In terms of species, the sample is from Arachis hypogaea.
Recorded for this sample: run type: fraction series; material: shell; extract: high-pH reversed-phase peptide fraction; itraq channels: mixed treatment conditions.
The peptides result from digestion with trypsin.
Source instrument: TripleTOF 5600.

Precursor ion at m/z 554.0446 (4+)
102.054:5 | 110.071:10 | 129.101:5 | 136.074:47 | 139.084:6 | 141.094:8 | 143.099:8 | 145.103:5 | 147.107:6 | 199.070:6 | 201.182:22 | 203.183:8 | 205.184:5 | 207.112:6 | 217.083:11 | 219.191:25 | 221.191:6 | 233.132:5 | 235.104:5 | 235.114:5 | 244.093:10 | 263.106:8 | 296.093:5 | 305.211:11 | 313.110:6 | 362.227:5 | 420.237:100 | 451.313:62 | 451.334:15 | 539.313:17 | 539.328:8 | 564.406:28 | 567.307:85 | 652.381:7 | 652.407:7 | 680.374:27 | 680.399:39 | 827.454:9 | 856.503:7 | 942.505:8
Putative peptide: (itraq8)-DFIFDQSEAYEIK(itraq8)
P(correct): 99%
Calculated monoisotopic mass: 2212.1513 Da
Precursor mass error: -0.9 ppm
Intensity explained: 68%
Bonds covered: 8 of 12
Observed mass: 2212.149 Da
Stretches of unproven order: Q6-A9, Y10-E11
Peak identities: b1 (420.24) | b2 (567.31) | y1 (451.31) | imm. Y (136.07) | b3 (680.40) | y2 (564.41) | a2 (539.31) | intact tag (305.21) | SE internal (217.08) | DQ internal (244.09) | b4 (827.45) | b5 (942.51) | a3 (652.41) | y4 (856.50) | SE-H2O internal (199.07) | imm. E (102.05)